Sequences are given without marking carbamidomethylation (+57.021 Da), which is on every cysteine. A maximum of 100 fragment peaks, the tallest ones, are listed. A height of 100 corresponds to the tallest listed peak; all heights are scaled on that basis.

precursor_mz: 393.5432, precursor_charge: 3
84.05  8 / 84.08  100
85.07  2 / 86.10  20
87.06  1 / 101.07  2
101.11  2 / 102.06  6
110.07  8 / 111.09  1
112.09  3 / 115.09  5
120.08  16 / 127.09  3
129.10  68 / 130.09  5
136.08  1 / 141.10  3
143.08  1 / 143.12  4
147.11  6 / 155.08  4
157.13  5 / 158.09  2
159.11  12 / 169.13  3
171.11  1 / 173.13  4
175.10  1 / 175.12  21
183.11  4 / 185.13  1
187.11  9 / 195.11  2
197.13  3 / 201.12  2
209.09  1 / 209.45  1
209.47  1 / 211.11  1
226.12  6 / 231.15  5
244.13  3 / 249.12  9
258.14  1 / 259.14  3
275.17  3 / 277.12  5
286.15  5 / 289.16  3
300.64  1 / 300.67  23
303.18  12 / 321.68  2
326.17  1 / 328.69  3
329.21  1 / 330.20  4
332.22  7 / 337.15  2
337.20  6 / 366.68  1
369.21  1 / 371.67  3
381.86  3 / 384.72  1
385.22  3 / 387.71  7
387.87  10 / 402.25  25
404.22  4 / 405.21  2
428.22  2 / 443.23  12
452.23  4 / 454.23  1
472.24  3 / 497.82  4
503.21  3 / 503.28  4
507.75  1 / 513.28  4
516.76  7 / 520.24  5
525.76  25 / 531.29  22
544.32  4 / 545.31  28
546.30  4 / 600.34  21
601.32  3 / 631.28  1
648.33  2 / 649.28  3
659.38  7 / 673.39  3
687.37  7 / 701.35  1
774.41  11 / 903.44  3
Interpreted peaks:
- 175.12: y1
- 405.21: y3
- 520.24: y4
- 187.11: b2
- 546.30: b5
- 659.38: b6
- 774.41: b7
- 903.44: b8
- 158.09: y1-NH3
- 259.14: y2-NH3
- 503.21: y4-NH3
- 159.11: a2
- 387.87: precursor-NH3^3+
- 84.05: E-H2O immonium
- 86.10: L/I immonium
- 102.06: E immonium
- 112.09: R-NH3 immonium
Proposed sequence: SVVM(ox)LIDETR [almost certain]
Formula: C49H87N13O18S
Theoretical neutral mass: 1177.6013 Da
Mass error: +5.5 ppm
Matched intensity: 18%
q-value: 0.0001
Measured neutral mass: 1177.608 Da
Order not fixed by the main ion series: S1-V2, V3-L5

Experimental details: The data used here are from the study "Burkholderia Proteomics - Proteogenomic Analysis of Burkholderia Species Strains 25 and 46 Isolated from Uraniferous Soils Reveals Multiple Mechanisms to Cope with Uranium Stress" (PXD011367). The sample is from Burkholderia sp. H5.7(2011). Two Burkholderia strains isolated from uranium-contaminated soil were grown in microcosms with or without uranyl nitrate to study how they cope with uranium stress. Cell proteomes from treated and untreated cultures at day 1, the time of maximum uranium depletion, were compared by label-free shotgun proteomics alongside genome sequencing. Sample conditions: strain: SRS-46; genome: SAMN08567954; material: cells; treatment: uranyl nitrate; dose: 1000 µM uranium; time: 1 day; medium: 4 M medium with 0.04% yeast extract. enzyme=trypsin. Mass spectrometer used: Q Exactive.